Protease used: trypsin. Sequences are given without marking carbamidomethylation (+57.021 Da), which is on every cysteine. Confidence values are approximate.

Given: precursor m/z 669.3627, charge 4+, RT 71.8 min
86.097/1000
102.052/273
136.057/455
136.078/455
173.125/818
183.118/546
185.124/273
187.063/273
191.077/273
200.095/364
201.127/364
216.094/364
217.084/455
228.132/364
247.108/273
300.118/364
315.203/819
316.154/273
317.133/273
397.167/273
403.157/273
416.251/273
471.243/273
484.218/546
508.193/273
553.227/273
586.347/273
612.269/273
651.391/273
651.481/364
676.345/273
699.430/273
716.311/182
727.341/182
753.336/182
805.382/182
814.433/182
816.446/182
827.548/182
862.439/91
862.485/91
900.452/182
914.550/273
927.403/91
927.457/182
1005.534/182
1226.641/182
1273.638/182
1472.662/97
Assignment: SLDDAQIALAVINTTYASQIGLTPAK
Conf.: strong
Also possible: none
Molecular formula: C118H196N30O40 | Precursor error: -0.3 ppm | Intensity explained: 47% | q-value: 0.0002 | Stretches of unproven order: S1-L2, D4-L9, A10-A17, S18-Q19, G21-L22, P24-K26
Peak annotations: 315.20 y3; 416.25 y4; 586.35 y6; 699.43 y7; 914.55 y9; 201.13 b2; 316.15 b3; 927.46 b9; 183.12 b2-H2O; 484.22 b5-H2O; 612.27 b6-H2O; 173.13 a2; 216.09 internal NT; 228.13 internal IN; 86.10 immonium L/I; 136.08 immonium Y